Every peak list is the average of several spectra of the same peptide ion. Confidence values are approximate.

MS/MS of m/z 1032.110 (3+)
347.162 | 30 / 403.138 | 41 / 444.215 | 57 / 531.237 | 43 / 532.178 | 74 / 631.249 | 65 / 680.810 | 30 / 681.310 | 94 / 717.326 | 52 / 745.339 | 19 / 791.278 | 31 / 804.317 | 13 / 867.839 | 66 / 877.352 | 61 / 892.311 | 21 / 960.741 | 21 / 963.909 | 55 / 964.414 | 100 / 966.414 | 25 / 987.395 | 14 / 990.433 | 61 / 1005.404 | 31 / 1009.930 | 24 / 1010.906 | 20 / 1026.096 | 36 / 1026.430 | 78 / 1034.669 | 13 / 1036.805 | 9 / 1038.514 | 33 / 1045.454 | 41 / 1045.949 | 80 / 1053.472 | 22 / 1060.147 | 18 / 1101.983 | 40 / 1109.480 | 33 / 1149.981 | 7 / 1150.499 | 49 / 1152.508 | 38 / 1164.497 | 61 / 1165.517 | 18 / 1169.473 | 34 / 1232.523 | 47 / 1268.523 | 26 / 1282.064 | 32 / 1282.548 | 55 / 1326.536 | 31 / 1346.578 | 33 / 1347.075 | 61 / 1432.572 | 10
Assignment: DTGEEVC(cam)TLYGDHEQPVSSLC(cam)WSPN(deam)GR
Confidence in the match: near certain, 99%
Theoretical neutral mass: 3093.3080 Da; Matched intensity: 74%; Cleavages seen: 14 of 26
Interpreted peaks:
m/z 347.162: y3
m/z 403.138: b4
m/z 444.215: y4
m/z 532.178: b5
m/z 631.249: b6
m/z 680.810: y12²⁺
m/z 717.326: y6
m/z 791.278: b7
m/z 867.839: b15²⁺
m/z 877.352: y7
m/z 892.311: b8
m/z 963.909: y17²⁺
m/z 964.414: y17²⁺ M+1
m/z 987.395: b9-H2O
m/z 990.433: y8
m/z 1005.404: b9
m/z 1026.096: parent-H2O³⁺
m/z 1026.430: parent-NH3³⁺
m/z 1045.454: y18²⁺
m/z 1045.949: y18²⁺ M+1
m/z 1101.983: y19²⁺
m/z 1109.480: b20²⁺
m/z 1152.508: y20²⁺
m/z 1164.497: y10
m/z 1165.517: y10 M+1
m/z 1232.523: y21²⁺
m/z 1282.064: y22²⁺
m/z 1282.548: y22²⁺ M+1
m/z 1346.578: y23²⁺
m/z 1347.075: y23²⁺ M+1

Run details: Sample from Zea mays. Fragmented by CID.